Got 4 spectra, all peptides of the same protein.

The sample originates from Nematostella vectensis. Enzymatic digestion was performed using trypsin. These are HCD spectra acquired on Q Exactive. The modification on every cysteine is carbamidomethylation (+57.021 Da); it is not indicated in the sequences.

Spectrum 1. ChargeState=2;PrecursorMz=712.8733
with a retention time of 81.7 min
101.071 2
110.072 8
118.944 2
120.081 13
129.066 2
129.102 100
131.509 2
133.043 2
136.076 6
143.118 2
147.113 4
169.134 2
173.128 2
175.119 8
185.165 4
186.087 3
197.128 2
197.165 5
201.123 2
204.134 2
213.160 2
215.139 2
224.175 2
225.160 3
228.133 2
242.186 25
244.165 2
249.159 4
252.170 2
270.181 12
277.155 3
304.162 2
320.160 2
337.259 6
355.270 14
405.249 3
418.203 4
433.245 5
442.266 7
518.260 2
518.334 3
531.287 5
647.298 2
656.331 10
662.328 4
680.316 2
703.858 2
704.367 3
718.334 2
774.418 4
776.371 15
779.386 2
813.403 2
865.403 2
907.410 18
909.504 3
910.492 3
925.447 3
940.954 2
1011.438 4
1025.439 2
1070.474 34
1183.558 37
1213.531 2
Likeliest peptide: LKLYMNMLNER, 99%
Ions assigned:
175.119,y1
304.162,y2
418.203,y3
531.287,y4
662.328,y5
776.371,y6
907.410,y7
1070.474,y8
1183.558,y9
656.331,y10 2+
242.186,b2
355.270,b3
518.334,b4
224.175,b2-H2O
225.160,b2-NH3
337.259,b3-H2O
228.133,internal LN
249.159,internal LY-CO
277.155,internal LY
405.249,internal KLY
136.076,Imm-Y

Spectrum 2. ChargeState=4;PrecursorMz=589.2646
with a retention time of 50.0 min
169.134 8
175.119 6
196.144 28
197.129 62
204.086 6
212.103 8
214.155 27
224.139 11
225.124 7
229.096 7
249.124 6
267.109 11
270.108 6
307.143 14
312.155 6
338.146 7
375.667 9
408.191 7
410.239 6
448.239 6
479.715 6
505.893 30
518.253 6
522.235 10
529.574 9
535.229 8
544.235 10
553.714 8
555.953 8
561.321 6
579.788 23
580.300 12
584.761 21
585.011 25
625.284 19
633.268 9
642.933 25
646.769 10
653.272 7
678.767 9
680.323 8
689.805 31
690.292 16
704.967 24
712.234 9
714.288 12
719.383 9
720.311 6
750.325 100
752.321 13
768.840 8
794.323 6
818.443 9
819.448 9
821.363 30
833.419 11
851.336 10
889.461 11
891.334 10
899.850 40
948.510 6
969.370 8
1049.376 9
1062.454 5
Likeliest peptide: (-17.03)-QISVKPNCANGDEHAPMNTCK, 99%
Ions assigned:
307.143,y2
408.191,y3
522.235,y4
653.272,y5
750.325,y6
375.667,y6 2+
821.363,y7
479.715,y8 2+
544.235,y9 2+
225.124,b2
312.155,b3
535.229,y9-H2O 2+
678.767,y12-NH3 2+
714.288,y13-NH3 2+
899.850,y16-NH3 2+
625.284,b12-H2O 2+
689.805,b13-H2O 2+
690.292,b13-NH3 2+
197.129,a2
584.761,p-H2O 4+
585.011,p-NH3 4+
212.103,internal PN
267.109,internal EH
338.146,internal EHA

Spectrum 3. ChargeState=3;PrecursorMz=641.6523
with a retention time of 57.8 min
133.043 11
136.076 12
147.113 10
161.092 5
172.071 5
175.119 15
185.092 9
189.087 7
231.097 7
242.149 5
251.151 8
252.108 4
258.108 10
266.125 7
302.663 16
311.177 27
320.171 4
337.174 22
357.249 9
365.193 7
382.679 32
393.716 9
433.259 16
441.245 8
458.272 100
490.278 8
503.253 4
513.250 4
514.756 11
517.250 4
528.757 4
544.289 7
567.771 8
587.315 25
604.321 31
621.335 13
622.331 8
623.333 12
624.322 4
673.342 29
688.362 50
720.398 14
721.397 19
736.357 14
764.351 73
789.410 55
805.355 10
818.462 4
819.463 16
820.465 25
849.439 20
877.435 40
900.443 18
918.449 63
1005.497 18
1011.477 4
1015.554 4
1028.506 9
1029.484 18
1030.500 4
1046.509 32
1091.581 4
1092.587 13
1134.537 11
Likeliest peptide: RYLGNCLQETTEPSVR, 99%
Ions assigned:
175.119,y1
458.272,y4
587.315,y5
688.362,y6
789.410,y7
918.449,y8
1046.509,y9
320.171,b2
433.259,b3
490.278,b4
604.321,b5
302.663,b5 2+
764.351,b6
382.679,b6 2+
877.435,b7
1005.497,b8
503.253,b8 2+
1134.537,b9
567.771,b9 2+
441.245,y4-NH3
900.443,y8-H2O
1028.506,y9-H2O
1029.484,y9-NH3
514.756,y9-H2O 2+
736.357,a6
849.439,a7
172.071,internal GN
185.092,internal PS
231.097,internal ET
242.149,internal LQ
258.108,internal QE
133.043,Imm-C(cam)
136.076,Imm-Y

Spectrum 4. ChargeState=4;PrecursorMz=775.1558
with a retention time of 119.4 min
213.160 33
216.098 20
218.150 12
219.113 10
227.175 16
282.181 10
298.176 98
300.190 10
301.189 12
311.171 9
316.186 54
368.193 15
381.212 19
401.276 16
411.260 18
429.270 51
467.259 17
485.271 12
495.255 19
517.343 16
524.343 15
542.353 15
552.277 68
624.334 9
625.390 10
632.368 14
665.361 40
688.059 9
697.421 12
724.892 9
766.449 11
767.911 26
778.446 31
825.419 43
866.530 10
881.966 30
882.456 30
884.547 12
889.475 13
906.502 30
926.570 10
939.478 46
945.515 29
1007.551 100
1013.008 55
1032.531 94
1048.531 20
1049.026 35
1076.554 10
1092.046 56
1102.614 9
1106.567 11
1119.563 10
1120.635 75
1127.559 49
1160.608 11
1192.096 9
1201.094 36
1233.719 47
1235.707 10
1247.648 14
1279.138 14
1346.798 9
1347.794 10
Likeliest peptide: VLSAGLGVFASAFDIDSSLSKPTSDDTLKR, 99%
Ions assigned:
517.343,y4
632.368,y5
1032.531,y9
1160.608,y10
1247.648,y11
624.334,y11 2+
767.911,y14 2+
825.419,y15 2+
881.966,y16 2+
939.478,y17 2+
1013.008,y18 2+
1048.531,y19 2+
1092.046,y20 2+
1127.559,y21 2+
1201.094,y22 2+
1279.138,y24 2+
213.160,b2
300.190,b3
697.421,b8
1192.096,y22-H2O 2+
282.181,b3-H2O
216.098,internal SAG
1049.026,y19 2+ 13C

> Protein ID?
Uncharacterized protein (NEMVEDRAFT_v1g247512, A7SUN8).

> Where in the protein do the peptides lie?
VLSAGLGVFASAFDIDSSLSKPTSDDTLKR (102-131), RYLGNCLQETTEPSVR (175-190), LKLYMNMLNER (267-277), QISVKPNCANGDEHAPMNTCK (335-355).

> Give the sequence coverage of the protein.
78 of 450 residues covered (17%).